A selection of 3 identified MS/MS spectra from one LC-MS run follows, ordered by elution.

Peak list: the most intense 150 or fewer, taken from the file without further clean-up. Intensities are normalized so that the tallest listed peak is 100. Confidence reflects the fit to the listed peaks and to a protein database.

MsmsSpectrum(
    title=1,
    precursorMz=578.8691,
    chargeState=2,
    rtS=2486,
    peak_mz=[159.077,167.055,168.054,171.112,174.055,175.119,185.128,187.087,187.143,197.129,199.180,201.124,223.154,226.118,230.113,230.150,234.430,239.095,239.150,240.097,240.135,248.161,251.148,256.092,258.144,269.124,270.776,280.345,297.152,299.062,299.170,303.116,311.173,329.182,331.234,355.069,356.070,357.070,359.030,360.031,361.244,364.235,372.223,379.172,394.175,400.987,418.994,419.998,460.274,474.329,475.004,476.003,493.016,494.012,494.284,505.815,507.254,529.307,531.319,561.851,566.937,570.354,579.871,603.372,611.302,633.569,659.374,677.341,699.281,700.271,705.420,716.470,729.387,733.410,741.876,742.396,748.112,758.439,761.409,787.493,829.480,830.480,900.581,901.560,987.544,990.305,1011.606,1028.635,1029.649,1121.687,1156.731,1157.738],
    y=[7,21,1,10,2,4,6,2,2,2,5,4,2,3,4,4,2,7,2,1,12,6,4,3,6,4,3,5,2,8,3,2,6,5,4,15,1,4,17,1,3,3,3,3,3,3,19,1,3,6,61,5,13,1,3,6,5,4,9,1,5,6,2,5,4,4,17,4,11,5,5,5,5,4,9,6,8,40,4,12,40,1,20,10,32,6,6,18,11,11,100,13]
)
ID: KQLAIELLTK [0.90]
Annotation: 248.161 is y2 +TK, 361.244 is y3 +L, 474.329 is y4 +L, 603.372 is y5 +E, 787.493 is y7 +AI, 900.581 is y8 +L, 1028.635 is y9 +Q, 505.815 is b9²⁺, 230.150 is y2-H2O, 1011.606 is y9-NH3, 239.150 is b2-H2O, 240.135 is b2-NH3, 570.354 is parent-NH3²⁺, 1156.731 is parent, 1157.738 is parent M+1
Apparently also in the isolation window: GLSAAVQAEALK [z=2] - 171.112 is b2, 258.144 is b3, 329.182 is b4, 331.234 is y3, 460.274 is y4, 659.374 is y6, 758.439 is y7, 829.480 is y8, 987.544 is y10

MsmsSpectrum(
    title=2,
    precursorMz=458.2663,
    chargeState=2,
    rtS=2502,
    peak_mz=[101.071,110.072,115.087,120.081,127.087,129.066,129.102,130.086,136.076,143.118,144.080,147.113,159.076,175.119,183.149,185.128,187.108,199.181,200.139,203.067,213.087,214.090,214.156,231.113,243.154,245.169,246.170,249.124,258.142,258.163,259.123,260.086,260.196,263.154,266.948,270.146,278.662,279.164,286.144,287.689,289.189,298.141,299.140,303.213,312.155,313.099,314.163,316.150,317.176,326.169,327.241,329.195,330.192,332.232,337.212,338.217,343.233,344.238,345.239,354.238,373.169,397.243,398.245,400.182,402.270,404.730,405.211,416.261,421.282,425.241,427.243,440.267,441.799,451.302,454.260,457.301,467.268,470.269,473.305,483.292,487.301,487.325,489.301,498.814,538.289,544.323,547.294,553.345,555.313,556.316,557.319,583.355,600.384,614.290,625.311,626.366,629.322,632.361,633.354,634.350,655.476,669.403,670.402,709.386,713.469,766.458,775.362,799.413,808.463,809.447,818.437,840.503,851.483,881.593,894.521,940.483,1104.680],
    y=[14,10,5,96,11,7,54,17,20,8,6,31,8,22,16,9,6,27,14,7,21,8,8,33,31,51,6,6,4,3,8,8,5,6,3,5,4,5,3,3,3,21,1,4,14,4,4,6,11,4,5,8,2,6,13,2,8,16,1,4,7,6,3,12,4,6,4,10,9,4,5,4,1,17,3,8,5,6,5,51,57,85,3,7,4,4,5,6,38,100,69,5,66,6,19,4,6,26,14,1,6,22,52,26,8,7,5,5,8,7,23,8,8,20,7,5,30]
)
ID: DSLLALQR [0.90]
Annotation: 175.119 is y1 +R, 416.261 is y3 +LQ, 487.301 is y4 +A, 600.384 is y5 +L, 713.469 is y6 +L, 203.067 is b2 +DS, 316.150 is b3 +L, 470.269 is y4-NH3, 583.355 is y5-NH3, 298.141 is b3-H2O, 101.071 is Imm-Q

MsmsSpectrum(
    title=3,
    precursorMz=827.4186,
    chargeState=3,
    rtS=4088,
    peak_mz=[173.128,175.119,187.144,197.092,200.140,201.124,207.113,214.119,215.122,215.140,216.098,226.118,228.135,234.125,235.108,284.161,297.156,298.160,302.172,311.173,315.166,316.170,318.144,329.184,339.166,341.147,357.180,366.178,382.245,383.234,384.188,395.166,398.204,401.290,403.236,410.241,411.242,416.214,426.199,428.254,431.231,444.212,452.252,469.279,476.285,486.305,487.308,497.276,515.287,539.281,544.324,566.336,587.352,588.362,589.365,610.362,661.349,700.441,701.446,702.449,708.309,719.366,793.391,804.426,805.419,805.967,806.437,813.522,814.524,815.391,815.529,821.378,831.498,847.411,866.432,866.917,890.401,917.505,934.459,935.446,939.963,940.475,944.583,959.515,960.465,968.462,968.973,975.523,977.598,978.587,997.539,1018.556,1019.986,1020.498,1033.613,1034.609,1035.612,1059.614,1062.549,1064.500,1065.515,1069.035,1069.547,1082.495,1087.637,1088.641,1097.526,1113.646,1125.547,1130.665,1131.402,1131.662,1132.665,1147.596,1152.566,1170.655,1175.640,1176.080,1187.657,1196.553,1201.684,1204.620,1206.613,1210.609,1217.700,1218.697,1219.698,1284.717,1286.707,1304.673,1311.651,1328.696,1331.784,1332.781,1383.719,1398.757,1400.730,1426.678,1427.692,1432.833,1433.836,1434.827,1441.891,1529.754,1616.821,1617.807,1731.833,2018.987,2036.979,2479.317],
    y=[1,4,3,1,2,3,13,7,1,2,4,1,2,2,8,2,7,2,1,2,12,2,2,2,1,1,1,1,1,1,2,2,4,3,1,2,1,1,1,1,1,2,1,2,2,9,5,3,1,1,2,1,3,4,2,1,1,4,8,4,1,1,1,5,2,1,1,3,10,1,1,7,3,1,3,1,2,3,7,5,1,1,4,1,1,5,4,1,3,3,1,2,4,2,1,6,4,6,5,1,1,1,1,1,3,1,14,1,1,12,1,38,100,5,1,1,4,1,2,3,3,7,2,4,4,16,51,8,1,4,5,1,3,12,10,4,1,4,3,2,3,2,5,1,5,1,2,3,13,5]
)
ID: NFPSGHNNTINPQDLEILSTIR [0.90]
Annotation: 175.119 is y1 +R, 476.285 is y4 +STI, 831.498 is y7 +EIL, 944.583 is y8 +L, 1059.614 is y9 +D, 1187.657 is y10 +Q, 1284.717 is y11 +P, 1398.757 is y12 +N, 1082.495 is b10, 1196.553 is b11 +N, 1170.655 is y10-NH3, 1064.500 is b10-H2O, 234.125 is a2

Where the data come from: Taxon: Candida albicans. The study develops mass spectrometry and bioinformatics pipelines to detect low-level amino acid misincorporation across the Candida albicans proteome. It compares a wild-type strain with an engineered strain that misincorporates leucine at high levels at CUG codons. Each lysate was split into 8 gel fractions, and the fractions were reinjected using exclusion lists. Conditions of this sample: strain: T0; genotype: wild type; material: cells; medium: YPD; time: exponential phase (OD 1.0-1.5). For digestion, trypsin was used. Acquisition instrument: Q Exactive.